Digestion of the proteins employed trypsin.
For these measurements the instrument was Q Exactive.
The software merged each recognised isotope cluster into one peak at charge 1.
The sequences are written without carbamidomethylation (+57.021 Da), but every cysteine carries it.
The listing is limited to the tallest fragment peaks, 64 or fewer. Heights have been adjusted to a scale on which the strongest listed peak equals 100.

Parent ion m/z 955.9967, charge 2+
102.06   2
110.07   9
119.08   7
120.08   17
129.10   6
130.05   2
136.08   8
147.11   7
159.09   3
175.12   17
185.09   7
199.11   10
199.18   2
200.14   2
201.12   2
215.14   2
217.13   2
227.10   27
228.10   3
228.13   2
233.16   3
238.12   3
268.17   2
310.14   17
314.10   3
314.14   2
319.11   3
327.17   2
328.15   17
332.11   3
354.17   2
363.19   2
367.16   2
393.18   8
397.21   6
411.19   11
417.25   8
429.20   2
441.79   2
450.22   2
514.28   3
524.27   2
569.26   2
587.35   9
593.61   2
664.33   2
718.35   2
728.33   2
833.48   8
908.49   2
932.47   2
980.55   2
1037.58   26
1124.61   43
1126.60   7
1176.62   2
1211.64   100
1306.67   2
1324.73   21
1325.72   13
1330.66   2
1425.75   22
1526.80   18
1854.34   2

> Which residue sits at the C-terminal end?
Arginine, R.

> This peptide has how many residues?
It has 18 residues.

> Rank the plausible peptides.
  ASPETTLSSGFFVAVIER | secure

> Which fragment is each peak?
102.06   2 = imm E
110.07   9 = unknown
119.08   7 = unknown
120.08   17 = imm F
129.10   6 = unknown
130.05   2 = unknown
136.08   8 = unknown
147.11   7 = unknown
159.09   3 = unknown
175.12   17 = y1
185.09   7 = int SP
199.11   10 = int PE-CO
199.18   2 = unknown
200.14   2 = unknown
201.12   2 = int LS
215.14   2 = int TL
217.13   2 = unknown
227.10   27 = int PE
228.10   3 = unknown
228.13   2 = a3
233.16   3 = unknown
238.12   3 = b3-H2O
268.17   2 = unknown
310.14   17 = int PET-H2O
314.10   3 = unknown
314.14   2 = int SPE
319.11   3 = unknown
327.17   2 = unknown
328.15   17 = int PET
332.11   3 = unknown
354.17   2 = unknown
363.19   2 = unknown
367.16   2 = b4-H2O
393.18   8 = unknown
397.21   6 = unknown
411.19   11 = unknown
417.25   8 = y3
429.20   2 = int PETT
441.79   2 = unknown
450.22   2 = unknown
514.28   3 = unknown
524.27   2 = unknown
569.26   2 = b6-H2O
587.35   9 = y5
593.61   2 = unknown
664.33   2 = unknown
718.35   2 = unknown
728.33   2 = unknown
833.48   8 = y7
908.49   2 = unknown
932.47   2 = unknown
980.55   2 = y8
1037.58   26 = y9
1124.61   43 = y10
1126.60   7 = unknown
1176.62   2 = unknown
1211.64   100 = y11
1306.67   2 = unknown
1324.73   21 = y12
1325.72   13 = unknown
1330.66   2 = unknown
1425.75   22 = y13
1526.80   18 = y14
1854.34   2 = unknown

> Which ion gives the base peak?
That peak, m/z 1211.64, is y11: the last 11 residues (SSGFFVAVIER), charge 1+.

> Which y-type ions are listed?
y1, y3, y5, y7, y8, y9, y10, y11, y12, y13 and y14.